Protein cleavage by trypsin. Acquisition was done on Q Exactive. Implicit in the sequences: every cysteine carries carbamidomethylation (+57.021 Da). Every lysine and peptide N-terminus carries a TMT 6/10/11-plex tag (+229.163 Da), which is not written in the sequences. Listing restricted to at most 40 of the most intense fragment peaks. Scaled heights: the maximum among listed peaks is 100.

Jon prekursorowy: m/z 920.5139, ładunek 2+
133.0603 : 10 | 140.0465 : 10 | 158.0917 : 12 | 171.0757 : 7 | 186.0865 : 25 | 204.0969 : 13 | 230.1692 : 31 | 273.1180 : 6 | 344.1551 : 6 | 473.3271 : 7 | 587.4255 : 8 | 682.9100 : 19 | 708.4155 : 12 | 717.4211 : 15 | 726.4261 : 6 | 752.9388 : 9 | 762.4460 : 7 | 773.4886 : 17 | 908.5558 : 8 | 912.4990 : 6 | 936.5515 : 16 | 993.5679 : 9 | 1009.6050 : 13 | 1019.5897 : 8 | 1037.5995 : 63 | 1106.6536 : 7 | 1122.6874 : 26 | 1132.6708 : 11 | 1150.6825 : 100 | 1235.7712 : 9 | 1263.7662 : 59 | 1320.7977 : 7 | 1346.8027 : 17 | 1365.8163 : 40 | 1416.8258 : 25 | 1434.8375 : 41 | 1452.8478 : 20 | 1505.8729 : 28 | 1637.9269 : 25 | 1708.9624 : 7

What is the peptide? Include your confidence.
* KGEYTLITSANAN, near certain, 99%

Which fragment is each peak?
| m/z | ion |
|---|---|
| 133.0603 | y1 |
| 186.0865 | y2-H2O |
| 204.0969 | y2 |
| 230.1692 | cleaved tag |
| 273.1180 | internal SAN |
| 344.1551 | internal SANA |
| 587.4255 | b1 |
| 682.9100 | b8^2+ |
| 717.4211 | b9-H2O^2+ |
| 726.4261 | b9^2+ |
| 752.9388 | b10-H2O^2+ |
| 773.4886 | b3 |
| 908.5558 | a4 |
| 936.5515 | b4 |
| 1009.6050 | a5 |
| 1019.5897 | b5-H2O |
| 1037.5995 | b5 |
| 1122.6874 | a6 |
| 1132.6708 | b6-H2O |
| 1150.6825 | b6 |
| 1235.7712 | a7 |
| 1263.7662 | b7 |
| 1346.8027 | b8-H2O |

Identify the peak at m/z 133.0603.
The peak at m/z 133.0603 comes from y1, that is, the last residue (N), charge 1+.

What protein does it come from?
Uncharacterized protein (NEMVEDRAFT_v1g198667, A7RL30), residues 3110 to 3122.

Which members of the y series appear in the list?
y1 and y2.